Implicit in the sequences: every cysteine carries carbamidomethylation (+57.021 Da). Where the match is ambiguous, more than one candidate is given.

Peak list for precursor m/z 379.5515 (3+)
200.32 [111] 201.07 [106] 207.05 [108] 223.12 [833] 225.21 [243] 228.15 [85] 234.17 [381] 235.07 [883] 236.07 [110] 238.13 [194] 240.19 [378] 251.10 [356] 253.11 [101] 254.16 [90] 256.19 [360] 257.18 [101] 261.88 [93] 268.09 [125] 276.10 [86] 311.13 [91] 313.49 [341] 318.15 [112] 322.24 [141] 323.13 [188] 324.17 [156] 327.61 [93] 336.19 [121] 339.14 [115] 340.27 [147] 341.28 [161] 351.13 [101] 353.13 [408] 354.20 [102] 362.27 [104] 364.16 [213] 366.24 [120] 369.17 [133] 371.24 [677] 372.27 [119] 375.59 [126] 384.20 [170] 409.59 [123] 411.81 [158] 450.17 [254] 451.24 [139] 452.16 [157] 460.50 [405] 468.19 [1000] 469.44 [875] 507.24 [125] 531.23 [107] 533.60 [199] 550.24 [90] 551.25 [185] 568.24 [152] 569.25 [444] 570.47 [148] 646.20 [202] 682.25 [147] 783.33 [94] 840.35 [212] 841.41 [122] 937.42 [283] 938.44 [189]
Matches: {"AKPGTITPHSK": 0.99}
Mods: none
Monoisotopic mass: 1135.6350 Da
Precursor error: -2.0 ppm
Taxon: Bacillus subtilis
Neutral mass: 1135.633 Da
Peptide ends: one end was not made by the enzyme
Order taken from the database: S10-K11
Peak annotations: 228.15 b5^2 or y6^3, 234.17 y2, 313.49 y9^3, 336.19 b4-H2O, 371.24 y3, 372.27 y3+i, 450.17 y4-H2O, 452.16 b9^2, 468.19 y4, 533.60 y10^2, 568.24 b6, 569.25 y5, 682.25 y6, 783.33 y7, 840.35 y8, 841.41 y8+i, 937.42 y9, 938.44 y9+i

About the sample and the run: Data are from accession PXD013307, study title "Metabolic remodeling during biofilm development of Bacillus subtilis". The sample was obtained from Bacillus subtilis subsp. subtilis NCIB 3610 = ATCC 6051 = DSM 10. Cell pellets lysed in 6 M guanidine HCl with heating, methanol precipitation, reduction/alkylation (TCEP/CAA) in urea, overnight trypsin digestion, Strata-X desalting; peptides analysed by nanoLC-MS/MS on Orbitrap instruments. Conditions of this sample: strain: NCIB 3610; material: pellicle biofilm cells; time: 32 h. The digest was prepared with trypsin. The fragmentation method was HCD. Fragment tolerance: 0.5 m/z.